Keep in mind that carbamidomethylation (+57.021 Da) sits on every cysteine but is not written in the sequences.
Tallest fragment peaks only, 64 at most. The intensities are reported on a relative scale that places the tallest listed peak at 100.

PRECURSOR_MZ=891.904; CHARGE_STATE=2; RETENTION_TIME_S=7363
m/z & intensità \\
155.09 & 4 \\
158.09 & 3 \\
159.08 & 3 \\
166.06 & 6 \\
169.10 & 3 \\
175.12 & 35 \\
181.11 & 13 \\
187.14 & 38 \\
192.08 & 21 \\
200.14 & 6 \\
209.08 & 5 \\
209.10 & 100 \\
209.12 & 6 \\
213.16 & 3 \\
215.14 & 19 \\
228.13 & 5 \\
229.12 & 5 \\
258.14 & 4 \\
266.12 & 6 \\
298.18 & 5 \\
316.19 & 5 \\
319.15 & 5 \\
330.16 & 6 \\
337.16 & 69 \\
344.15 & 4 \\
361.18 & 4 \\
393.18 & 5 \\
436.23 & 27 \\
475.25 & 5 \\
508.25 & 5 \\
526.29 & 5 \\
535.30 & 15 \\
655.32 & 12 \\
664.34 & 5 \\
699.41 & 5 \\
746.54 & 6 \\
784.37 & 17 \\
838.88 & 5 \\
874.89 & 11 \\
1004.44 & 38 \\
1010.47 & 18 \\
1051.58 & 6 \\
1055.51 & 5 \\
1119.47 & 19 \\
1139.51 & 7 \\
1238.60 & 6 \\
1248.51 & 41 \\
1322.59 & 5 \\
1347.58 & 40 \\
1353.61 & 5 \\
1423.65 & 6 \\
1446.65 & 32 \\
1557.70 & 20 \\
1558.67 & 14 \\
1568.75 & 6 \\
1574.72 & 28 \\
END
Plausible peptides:
1. AHQVVEDGYEFFADR - confident
Formula: C80H111N21O26
Monoisotopic mass: 1781.8009 Da
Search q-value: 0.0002
Neutral mass: 1781.793 Da
Order taken from the database: A1-H2, G8-Y9, A13-D14
Fragment matches:
y1-NH3: 158.09
y1: 175.12
a2: 181.11
int QV-CO: 200.14
b2: 209.10
int QV: 228.13
int VE: 229.12
int HQ: 266.12
b3-H2O: 319.15
b3: 337.16
int VED: 344.15
y3: 361.18
b4: 436.23
y4: 508.25
b5: 535.30
y5: 655.32
b6: 664.34
y6: 784.37
y8: 1004.44
y9: 1119.47
y10: 1248.51
y11: 1347.58
y12: 1446.65
y13-NH3: 1557.70
y13: 1574.72

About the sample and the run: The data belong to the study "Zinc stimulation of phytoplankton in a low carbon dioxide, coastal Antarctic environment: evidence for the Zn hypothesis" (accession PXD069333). Proteins were cut into peptides with trypsin. Mass spectrometer used: Orbitrap Fusion.